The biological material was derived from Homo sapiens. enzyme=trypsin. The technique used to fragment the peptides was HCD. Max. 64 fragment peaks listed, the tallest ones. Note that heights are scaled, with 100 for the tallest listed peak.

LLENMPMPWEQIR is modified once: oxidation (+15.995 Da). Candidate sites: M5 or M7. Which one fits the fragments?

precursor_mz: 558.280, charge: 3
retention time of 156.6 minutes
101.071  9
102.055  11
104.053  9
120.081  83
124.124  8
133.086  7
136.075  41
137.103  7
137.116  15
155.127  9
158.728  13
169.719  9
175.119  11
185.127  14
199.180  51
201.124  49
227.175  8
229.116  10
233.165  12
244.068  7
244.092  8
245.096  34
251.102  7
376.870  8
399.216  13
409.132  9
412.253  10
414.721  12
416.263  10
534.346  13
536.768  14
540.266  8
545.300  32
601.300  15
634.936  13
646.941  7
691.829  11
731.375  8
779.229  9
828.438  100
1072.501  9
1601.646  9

Answer: M7 (LLENMPM[+15.9949]PWEQIR). Agreement with y8^2 at 536.768 and b5 at 601.300 is found for M7 but not for M5.

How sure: high
Annotation: y1 (175.119), y3 (416.263), y4 (545.300), y5 (731.375), y6 (828.438), y6^2 (414.721), y8^2 (536.768), b2 (227.175), b5 (601.300), a2 (199.180), imm. Q (101.071), imm. E (102.055), imm. M (104.053)